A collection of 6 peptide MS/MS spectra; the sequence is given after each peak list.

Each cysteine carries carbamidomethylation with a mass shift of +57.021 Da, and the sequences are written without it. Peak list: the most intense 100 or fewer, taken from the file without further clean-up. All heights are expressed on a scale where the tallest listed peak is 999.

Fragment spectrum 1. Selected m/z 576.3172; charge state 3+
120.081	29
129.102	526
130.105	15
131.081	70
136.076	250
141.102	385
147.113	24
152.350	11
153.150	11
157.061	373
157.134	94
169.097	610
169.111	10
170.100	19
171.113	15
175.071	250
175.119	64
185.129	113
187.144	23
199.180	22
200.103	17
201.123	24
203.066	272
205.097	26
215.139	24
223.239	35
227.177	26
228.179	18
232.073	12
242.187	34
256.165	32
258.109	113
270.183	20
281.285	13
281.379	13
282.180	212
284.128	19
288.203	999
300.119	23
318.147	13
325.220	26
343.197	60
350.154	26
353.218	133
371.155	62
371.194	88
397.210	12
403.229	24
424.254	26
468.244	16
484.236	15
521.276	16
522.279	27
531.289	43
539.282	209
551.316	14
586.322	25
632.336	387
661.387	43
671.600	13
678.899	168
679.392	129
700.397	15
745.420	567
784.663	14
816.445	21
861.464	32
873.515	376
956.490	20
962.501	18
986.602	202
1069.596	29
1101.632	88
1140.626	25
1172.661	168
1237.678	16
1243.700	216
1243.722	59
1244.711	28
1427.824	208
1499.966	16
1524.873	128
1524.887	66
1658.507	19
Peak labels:
141.102 internal-PA-CO
157.134 internal-AL-CO
169.097 internal-PA
170.100 internal-PA M+1
175.071 a2+
175.119 y1+
185.129 internal-AL
187.144 internal-LT-CO
203.066 b2+
215.139 internal-LT
242.187 internal-IK
256.165 internal-ALA
258.109 internal-AAD
282.180 internal-PAL
288.203 y2+
300.119 b3+
343.197 internal-LTQ
353.218 internal-PALA
371.155 b4+
371.194 internal-LAAD
397.210 internal-DPAL
403.229 y3+
424.254 internal-PALAA
484.236 b5+
531.289 y4+
539.282 internal-PALAAD
551.316 y9++
632.336 y5+
678.899 y12++
745.420 y6+
873.515 y7+
986.602 y8+
1101.632 y9+
1172.661 y10+
1243.700 y11+
1244.711 y11+ M+1
1427.824 y13+
1524.873 y14+
Peptide: SDPALAADIKLTQDLR
Conf.: 99%
Calculated mass: 1725.9261 Da | Precursor error: +2.1 ppm | Backbone bonds with an ion: 14 of 15 | Protein match: UDP-N-acetyl-D-mannosamine dehydrogenase (NVIE_027330, A0A060HPE7)

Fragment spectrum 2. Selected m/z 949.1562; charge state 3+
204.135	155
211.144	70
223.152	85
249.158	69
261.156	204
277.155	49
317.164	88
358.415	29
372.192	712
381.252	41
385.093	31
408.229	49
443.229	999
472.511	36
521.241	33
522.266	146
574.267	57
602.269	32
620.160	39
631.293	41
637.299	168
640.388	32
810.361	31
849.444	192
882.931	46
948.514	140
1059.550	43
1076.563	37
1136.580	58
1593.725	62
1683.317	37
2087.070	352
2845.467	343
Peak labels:
204.135 y2+
211.144 internal-PI
261.156 y3+
317.164 internal-MGK
372.192 b3+
381.252 internal-PILG
408.229 y4+
443.229 b4+
522.266 y5+
574.267 b5+
631.293 b6+
637.299 y6+
849.444 y8+
1059.550 y10-NH3+
1076.563 y10+
1136.580 y21++
1593.725 y14+
2087.070 y19+
2845.467 parent+
Peptide: [Gln->pyro-Glu]-QIFAMGKPILGICYGHQVLVDNFGGK
Conf.: 99%
Calculated mass: 2844.4455 Da | Precursor error: +0.4 ppm | Backbone bonds with an ion: 13 of 25 | Protein match: GMP synthase [glutamine-hydrolyzing] (guaA, A0A060HM86)

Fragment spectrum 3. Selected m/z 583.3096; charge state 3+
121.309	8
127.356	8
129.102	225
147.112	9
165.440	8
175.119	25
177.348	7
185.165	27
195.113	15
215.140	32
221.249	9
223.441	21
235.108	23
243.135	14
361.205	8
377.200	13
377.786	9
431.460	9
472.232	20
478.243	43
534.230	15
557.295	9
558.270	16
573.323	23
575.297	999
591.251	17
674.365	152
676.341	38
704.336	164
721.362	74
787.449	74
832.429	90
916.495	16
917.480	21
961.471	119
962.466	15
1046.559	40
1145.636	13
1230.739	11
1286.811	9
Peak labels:
175.119 y1+
215.140 internal-EI-CO
235.108 a2+
243.135 internal-EI
377.200 y3+
472.232 b8-H2O++
478.243 y4+
534.230 b4+
558.270 y5-NH3+
575.297 y5+
591.251 b5+
674.365 y6+
676.341 a6+
704.336 b6+
787.449 y7+
832.429 b7+
916.495 y8+
961.471 b8+
Peptide: DFRDGIKEIVPTAMR
Conf.: 99%
Calculated mass: 1746.9087 Da | Precursor error: -1.0 ppm | Backbone bonds with an ion: 10 of 14 | Protein match: AAA family ATPase, CDC48 subfamily (cdc48-1, A0A060HGR4)

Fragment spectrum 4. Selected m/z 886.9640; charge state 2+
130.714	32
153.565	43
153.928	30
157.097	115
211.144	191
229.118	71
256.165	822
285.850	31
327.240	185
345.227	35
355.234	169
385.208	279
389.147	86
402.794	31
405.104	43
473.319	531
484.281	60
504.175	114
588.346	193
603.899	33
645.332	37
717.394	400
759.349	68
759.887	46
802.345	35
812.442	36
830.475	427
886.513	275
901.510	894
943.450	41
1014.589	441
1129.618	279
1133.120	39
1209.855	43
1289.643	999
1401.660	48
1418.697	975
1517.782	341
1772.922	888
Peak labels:
157.097 b2+
229.118 internal-VE
256.165 b3+
327.240 a4+
355.234 b4+
385.208 internal-GVVE
389.147 internal-VEC
473.319 y4+
484.281 b5+
504.175 internal-VECD
588.346 y5+
645.332 y11++
717.394 y6+
830.475 y7+
901.510 y8+
943.450 b9+
1014.589 y9+
1129.618 y10+
1289.643 y11+
1401.660 y12-NH3+
1418.697 y12+
1517.782 y13+
1772.922 parent+
Peptide: VGVVECDIAIEDGRIK
Conf.: 99%
Calculated mass: 1771.9138 Da | Precursor error: -0.2 ppm | Backbone bonds with an ion: 11 of 15 | Protein match: Putative amidohydrolase family protein (NVIE_001640, A0A060HC53)

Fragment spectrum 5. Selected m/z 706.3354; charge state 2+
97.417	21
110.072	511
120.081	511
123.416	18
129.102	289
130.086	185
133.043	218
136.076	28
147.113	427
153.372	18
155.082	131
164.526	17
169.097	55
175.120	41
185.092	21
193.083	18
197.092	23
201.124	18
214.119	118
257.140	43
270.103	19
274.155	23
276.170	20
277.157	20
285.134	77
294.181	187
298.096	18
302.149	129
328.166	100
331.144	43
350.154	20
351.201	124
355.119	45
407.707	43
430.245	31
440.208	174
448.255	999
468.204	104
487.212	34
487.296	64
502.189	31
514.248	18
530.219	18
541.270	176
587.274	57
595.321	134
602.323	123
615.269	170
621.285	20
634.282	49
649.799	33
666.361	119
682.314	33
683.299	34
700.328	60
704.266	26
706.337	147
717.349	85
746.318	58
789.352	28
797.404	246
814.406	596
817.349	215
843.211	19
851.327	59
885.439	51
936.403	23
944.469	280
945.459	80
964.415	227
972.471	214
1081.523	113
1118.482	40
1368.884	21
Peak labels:
110.072 H immonium
120.081 F immonium
129.102 y1-H2O+
130.086 y1-NH3+
133.043 C(cam) immonium
147.113 y1+
155.082 internal-PG
257.140 internal-HF-CO
270.103 internal-CH-CO
276.170 y2-H2O+
277.157 y2-NH3+
285.134 internal-HF
294.181 y2+
298.096 internal-CH
302.149 internal-FPG
331.144 b3+
350.154 internal-FMA
351.201 y3+
355.119 internal-GCH
430.245 y4-H2O+
440.208 a4+
448.255 y4+
468.204 b4+
487.212 internal-HFMA
502.189 internal-GCHF
541.270 y9++
587.274 a5+
595.321 y5+
615.269 b5+
621.285 y10++
649.799 y11++
666.361 y6+
706.337 parent++
746.318 b6+
789.352 a7+
797.404 y7+
817.349 b7+
944.469 y8+
964.415 b8+
1081.523 y9+
1118.482 b10+
Peptide: IGCHFMAFPGFK
Conf.: 99%
Calculated mass: 1410.6577 Da | Precursor error: -1.0 ppm | Backbone bonds with an ion: 11 of 11 | Protein match: Putative cysteine desulfurase (csd, A0A060HNY5)

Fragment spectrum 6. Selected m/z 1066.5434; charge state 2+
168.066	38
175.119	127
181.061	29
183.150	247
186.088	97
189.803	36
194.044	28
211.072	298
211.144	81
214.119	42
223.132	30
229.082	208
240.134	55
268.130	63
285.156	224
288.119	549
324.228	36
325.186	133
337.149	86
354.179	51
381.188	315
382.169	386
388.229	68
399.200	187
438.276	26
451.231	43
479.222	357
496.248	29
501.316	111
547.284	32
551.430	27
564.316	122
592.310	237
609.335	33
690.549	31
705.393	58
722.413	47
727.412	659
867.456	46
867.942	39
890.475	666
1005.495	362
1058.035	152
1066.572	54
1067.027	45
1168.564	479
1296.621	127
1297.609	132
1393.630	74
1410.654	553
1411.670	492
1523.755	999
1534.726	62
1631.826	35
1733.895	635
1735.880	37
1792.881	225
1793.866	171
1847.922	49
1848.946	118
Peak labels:
175.119 y1+
183.150 internal-PI-CO
186.088 b2+
211.144 internal-PI
214.119 internal-VN
268.130 b3-NH3+
285.156 b3+
324.228 internal-PIL
325.186 internal-NPI
381.188 b4-H2O+
382.169 b4-NH3+
388.229 y3+
399.200 b4+
479.222 b5-NH3+
496.248 b5+
501.316 y4+
592.310 b6-NH3+
609.335 b6+
705.393 b7-NH3+
722.413 b7+
727.412 y6+
867.456 y14++
890.475 y7+
1005.495 y8+
1058.035 parent-NH3++
1168.564 y9+
1296.621 y10+
1393.630 y11-NH3+
1410.654 y11+
1411.670 y11+ M+1
1523.755 y12+
1733.895 y14+
1847.922 y15+
Peptide: QGVNPILNQYDYPELNVR
Conf.: 99%
Calculated mass: 2131.0698 Da | Precursor error: +1.1 ppm | Backbone bonds with an ion: 14 of 17 | Protein match: Putative adenylate cyclase (Modular protein) (NVIE_020440, A0A060HS15)

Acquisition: Biological source: Nitrososphaera viennensis EN76. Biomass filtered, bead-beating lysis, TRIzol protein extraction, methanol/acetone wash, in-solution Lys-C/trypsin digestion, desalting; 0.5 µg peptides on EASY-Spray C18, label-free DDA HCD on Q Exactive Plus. Peptides were produced with trypsin as the protease. Acquisition instrument: Q Exactive Plus. Fragment peaks have been charge-reduced to 1+ wherever their charge could be determined.